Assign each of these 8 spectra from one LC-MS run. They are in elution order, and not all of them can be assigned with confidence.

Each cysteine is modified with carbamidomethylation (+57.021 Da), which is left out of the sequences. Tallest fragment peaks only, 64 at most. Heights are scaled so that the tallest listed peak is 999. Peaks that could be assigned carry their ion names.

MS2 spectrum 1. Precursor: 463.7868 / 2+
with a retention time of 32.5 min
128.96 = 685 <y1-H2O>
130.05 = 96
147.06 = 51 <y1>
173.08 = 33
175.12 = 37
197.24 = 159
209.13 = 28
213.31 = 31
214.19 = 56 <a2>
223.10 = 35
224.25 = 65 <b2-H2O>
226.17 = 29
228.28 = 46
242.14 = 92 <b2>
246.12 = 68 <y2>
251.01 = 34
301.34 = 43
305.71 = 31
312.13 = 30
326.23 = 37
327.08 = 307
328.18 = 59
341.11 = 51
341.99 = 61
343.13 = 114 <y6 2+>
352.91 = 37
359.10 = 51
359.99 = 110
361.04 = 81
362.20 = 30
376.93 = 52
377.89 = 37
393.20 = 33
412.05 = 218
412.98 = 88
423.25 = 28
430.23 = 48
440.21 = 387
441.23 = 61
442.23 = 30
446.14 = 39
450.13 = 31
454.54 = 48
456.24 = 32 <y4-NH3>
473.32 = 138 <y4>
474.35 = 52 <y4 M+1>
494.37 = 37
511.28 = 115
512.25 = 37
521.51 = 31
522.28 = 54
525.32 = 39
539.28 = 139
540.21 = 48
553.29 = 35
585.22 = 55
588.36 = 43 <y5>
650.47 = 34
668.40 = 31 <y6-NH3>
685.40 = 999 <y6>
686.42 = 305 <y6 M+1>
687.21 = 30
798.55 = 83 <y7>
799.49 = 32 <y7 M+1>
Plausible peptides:
* KIPDNIVK, probability 0.99
Theoretical neutral mass: 925.5597 Da | Error: -0.7 ppm

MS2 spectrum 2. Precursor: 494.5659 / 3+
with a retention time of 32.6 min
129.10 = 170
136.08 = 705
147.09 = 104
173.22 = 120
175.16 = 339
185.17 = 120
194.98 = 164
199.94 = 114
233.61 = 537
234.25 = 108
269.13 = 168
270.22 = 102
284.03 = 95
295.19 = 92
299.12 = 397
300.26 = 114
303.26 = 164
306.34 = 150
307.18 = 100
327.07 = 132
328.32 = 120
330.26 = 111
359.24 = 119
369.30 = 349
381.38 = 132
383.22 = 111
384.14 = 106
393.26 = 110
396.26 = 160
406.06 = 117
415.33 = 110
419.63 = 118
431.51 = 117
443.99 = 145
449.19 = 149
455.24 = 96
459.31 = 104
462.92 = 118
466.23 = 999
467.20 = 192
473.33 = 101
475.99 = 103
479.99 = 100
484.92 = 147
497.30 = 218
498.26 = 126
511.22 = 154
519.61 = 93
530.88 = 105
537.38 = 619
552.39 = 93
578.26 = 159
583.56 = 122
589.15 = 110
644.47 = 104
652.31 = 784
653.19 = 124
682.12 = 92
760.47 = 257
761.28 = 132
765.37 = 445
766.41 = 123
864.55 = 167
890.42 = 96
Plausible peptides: no peptide assigned

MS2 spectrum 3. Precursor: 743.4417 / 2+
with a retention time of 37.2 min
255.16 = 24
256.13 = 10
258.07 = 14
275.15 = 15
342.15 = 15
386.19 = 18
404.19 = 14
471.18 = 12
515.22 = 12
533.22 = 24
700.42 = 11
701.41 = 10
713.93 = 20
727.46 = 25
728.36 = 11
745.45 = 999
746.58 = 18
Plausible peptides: no reliable match

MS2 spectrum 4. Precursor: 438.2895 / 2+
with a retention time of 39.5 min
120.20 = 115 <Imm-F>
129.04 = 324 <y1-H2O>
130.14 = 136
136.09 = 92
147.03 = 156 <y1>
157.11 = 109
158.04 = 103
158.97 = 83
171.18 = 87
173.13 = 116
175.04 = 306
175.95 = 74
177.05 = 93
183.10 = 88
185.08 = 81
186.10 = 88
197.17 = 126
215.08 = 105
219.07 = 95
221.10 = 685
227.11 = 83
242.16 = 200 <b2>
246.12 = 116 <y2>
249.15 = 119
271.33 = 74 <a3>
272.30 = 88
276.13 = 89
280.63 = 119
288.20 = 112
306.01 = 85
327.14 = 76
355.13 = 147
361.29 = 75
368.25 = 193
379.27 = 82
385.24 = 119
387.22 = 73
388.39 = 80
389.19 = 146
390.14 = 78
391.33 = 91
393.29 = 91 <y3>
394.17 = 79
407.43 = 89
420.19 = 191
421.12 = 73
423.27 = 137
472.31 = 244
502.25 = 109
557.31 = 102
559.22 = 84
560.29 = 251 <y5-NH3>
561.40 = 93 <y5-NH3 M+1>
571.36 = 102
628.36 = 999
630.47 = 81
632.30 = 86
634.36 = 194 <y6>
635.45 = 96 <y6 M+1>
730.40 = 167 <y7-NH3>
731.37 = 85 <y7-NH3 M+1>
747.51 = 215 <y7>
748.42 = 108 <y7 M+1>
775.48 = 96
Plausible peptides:
* KLGALFVK, probability 0.85
Theoretical neutral mass: 874.5640 Da | Error: +0.5 ppm

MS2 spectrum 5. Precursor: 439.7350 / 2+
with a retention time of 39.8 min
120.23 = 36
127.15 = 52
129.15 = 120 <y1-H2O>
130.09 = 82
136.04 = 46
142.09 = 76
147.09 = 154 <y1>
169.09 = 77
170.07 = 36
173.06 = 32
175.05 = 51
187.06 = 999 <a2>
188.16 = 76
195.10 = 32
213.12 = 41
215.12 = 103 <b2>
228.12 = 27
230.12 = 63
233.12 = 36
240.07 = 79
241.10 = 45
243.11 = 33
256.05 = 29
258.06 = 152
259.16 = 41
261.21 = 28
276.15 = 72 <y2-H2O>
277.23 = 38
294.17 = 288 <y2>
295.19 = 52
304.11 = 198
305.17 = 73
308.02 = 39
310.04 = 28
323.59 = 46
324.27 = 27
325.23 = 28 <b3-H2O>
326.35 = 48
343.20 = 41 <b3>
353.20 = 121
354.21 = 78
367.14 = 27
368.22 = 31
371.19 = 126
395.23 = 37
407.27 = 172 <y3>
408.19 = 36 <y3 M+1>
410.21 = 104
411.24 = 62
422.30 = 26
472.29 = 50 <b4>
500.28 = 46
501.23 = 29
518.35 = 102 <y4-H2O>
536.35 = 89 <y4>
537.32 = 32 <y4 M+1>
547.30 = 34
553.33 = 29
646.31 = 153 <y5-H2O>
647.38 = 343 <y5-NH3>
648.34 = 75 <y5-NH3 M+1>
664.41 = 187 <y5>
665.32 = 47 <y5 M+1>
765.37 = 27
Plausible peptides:
* DVQEIFK, probability 0.85
Theoretical neutral mass: 877.4545 Da | Error: +1.0 ppm

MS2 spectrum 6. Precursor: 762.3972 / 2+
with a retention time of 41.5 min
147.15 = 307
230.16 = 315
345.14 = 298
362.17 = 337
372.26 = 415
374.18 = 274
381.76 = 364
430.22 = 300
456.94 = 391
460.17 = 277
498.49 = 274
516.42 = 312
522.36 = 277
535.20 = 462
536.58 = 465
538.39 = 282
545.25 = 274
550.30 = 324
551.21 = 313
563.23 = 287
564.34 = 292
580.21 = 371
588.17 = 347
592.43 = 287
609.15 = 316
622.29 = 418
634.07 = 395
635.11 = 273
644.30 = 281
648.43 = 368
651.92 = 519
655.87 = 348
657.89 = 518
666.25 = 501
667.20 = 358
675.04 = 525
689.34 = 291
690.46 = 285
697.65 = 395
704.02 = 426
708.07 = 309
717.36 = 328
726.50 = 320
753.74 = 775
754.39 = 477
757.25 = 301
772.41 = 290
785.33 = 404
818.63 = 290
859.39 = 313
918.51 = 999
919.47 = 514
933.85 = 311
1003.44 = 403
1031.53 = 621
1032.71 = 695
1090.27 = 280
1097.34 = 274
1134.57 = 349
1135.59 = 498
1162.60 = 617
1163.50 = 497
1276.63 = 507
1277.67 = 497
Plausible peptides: unassigned

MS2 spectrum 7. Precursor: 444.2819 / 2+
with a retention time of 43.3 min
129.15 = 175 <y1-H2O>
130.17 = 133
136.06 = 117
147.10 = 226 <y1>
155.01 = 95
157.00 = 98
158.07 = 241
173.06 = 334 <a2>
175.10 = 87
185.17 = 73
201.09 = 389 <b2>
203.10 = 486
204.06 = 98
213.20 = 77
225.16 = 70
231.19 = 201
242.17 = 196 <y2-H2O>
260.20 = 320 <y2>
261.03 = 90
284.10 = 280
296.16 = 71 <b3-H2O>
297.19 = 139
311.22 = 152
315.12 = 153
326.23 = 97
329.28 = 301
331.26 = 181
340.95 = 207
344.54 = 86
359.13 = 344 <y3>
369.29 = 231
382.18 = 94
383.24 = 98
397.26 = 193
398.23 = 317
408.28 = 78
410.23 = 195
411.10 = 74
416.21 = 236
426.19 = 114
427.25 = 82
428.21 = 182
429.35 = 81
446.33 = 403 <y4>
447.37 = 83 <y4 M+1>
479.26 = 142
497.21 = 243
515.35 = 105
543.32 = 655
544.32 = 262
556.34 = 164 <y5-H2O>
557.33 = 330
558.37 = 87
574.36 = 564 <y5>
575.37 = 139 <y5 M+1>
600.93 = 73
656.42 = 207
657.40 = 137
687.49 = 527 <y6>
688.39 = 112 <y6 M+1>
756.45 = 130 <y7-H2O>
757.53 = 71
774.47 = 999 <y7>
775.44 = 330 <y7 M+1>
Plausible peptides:
* LSIQSVIK, probability 0.99
Theoretical neutral mass: 886.5488 Da | Error: +0.5 ppm

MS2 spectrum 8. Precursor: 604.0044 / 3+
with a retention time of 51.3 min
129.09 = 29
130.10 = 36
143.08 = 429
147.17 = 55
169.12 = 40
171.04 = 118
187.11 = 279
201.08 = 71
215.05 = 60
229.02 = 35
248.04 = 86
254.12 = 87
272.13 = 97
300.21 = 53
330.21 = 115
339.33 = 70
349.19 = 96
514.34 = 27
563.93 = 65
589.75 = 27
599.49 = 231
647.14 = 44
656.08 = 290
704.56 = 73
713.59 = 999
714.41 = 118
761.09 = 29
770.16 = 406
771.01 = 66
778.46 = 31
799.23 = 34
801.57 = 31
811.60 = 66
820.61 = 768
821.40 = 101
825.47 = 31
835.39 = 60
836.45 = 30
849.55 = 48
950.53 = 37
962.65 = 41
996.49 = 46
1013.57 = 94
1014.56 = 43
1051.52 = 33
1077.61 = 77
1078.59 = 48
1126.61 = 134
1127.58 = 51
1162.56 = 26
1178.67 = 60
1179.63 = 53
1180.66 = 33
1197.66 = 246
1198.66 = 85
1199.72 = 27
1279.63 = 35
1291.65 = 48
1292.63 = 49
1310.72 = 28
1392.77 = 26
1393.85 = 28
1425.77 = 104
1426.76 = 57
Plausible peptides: unknown

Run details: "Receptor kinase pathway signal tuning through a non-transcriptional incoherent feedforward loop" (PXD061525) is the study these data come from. In terms of species, the sample is from Arabidopsis thaliana. Sample conditions: treatment: CLE45 peptide; material: roots; dose: 20 nM; time: 3 h treatment; extract: anti-GFP immunoprecipitate, gel lane 15-250 kDa. Proteins were digested with trypsin. MS used: Orbitrap Fusion. MS2 resolution: low (0.5 m/z tolerance).